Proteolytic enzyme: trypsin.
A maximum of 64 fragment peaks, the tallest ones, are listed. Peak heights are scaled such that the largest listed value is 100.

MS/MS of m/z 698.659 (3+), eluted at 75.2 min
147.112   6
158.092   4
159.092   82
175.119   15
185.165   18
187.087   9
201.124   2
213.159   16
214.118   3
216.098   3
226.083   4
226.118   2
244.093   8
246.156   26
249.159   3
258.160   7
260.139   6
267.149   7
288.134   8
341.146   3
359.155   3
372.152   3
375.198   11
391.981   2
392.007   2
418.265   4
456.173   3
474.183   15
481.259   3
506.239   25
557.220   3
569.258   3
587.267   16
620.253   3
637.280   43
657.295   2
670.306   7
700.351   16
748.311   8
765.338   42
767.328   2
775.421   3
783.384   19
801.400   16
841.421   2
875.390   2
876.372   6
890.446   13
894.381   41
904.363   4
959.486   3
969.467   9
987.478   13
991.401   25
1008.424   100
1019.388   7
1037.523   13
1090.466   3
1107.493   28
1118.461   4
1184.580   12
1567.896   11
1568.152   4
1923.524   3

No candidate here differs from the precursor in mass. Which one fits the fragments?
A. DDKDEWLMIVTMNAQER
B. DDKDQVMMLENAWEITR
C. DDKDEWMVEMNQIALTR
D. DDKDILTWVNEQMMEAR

Pick D, DDKDILTWVNEQMMEAR. Matches among the b and y ions: 3 for A, 4 for B, 3 for C and 15 for D.

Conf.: 0.99
Peak annotations: y1 175.119 | y2 246.156 | y3 375.198 | y4 506.239 | y5 637.280 | y6 765.338 | y7 894.381 | y8 1008.424 | y9 1107.493 | b3 359.155 | b4 474.183 | b5 587.267 | b6 700.351 | b7 801.400 | b8 987.478 | y1-NH3 158.092 | y5-NH3 620.253 | y6-NH3 748.311 | y7-H2O 876.372 | y8-NH3 991.401 | y9-NH3 1090.466 | b3-H2O 341.146 | b4-H2O 456.173 | b5-H2O 569.258 | b7-H2O 783.384 | b8-H2O 969.467 | a8 959.486 | VN internal 214.118 | NE-CO internal 216.098 | NE-H2O internal 226.083 | NE internal 244.093 | TW-CO internal 260.139 | TW internal 288.134 | NEQ internal 372.152 | immonium W 159.092